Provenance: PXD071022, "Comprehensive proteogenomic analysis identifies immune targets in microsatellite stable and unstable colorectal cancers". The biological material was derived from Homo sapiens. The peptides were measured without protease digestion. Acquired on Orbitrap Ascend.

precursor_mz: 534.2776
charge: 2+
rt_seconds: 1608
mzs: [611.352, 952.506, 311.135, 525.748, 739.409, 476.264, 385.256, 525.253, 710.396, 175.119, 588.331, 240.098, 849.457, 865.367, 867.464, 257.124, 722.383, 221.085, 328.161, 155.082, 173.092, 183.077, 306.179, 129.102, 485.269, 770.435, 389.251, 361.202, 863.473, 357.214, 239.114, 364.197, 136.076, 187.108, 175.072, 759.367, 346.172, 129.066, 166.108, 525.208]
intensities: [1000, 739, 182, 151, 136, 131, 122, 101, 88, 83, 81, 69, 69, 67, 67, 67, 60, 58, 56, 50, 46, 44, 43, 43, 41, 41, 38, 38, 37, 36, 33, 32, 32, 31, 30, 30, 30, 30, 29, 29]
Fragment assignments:
mz,ion
175.119,y1 +R
385.256,y3 +PL
611.352,y5 +PE
306.179,y5^2
739.409,y6 +Q
867.464,y7 +Q
722.383,y6-NH3
361.202,y6-H2O^2
849.457,y7-H2O
183.077,b2-H2O
311.135,b3-H2O
173.092,a2
257.124,int. QQ
328.161,int. AQQ
Candidate: EAQQPEPLR - 0.99
Mods: none
Elemental formula: C45H74N14O16
Monoisotopic mass: 1066.5407 Da
Cleavages seen: 5 of 8
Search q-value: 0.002
Source protein: LLGL scribble cell polarity complex component 2 (LLGL2, Q6P1M3)
Taxon: Homo sapiens